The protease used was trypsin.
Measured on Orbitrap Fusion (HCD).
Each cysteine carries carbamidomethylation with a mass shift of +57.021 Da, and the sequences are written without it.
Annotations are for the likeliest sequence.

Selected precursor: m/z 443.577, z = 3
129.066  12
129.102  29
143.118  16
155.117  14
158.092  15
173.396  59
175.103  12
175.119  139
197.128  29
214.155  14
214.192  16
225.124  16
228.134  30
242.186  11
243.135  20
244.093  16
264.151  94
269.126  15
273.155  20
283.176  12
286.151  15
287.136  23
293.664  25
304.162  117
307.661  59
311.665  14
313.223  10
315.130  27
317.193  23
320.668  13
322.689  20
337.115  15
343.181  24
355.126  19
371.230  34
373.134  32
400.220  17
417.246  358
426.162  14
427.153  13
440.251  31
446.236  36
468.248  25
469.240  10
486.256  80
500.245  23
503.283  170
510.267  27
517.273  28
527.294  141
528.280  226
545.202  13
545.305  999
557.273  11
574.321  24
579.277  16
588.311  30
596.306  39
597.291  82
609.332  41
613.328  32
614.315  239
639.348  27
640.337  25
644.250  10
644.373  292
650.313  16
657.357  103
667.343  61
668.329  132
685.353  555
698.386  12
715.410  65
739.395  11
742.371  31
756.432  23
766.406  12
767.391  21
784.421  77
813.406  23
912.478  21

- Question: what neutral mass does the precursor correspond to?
  Result 1327.709 Da; calc: (m/z − 1.00728) × 3.

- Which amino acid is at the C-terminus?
  Residue: arginine (R).

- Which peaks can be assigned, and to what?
  m/z 175.119: y1 +R
m/z 304.162: y2 +E
m/z 417.246: y3 +L
m/z 545.305: y4 +Q
m/z 273.155: y4++
m/z 644.373: y5 +V
m/z 322.689: y5++
m/z 715.410: y6 +A
m/z 242.186: b2 +KI
m/z 371.230: b3 +E
m/z 486.256: b4 +D
m/z 614.315: b5 +Q
m/z 307.661: b5++
m/z 685.353: b6 +A
m/z 343.181: b6++
m/z 784.421: b7 +V
m/z 912.478: b8 +Q
m/z 158.092: y1-NH3
m/z 286.151: y2-H2O
m/z 287.136: y2-NH3
m/z 400.220: y3-NH3
m/z 527.294: y4-H2O
m/z 528.280: y4-NH3
m/z 264.151: y4-H2O++
m/z 698.386: y6-NH3
m/z 468.248: b4-H2O
m/z 596.306: b5-H2O
m/z 597.291: b5-NH3
m/z 667.343: b6-H2O
m/z 668.329: b6-NH3
m/z 766.406: b7-H2O
m/z 767.391: b7-NH3
m/z 214.192: a2
m/z 657.357: a6
m/z 225.124: internal IE-H2O
m/z 228.134: internal VQ
m/z 243.135: internal IE
m/z 244.093: internal DQ
m/z 315.130: internal DQA
m/z 355.126: internal EDQ-H2O
m/z 373.134: internal EDQ

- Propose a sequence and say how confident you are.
  KIEDQAVQLER
Confidence in the match: 99%
Other possibilities: none in contention

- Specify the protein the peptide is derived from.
  Uncharacterized protein (FEAC_06660, A0A0D8FYN0), residues 94 to 104.

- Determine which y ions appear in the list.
  y1, y2, y3, y4, y5 and y6.

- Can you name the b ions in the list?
  b2, b3, b4, b5, b6, b7 and b8.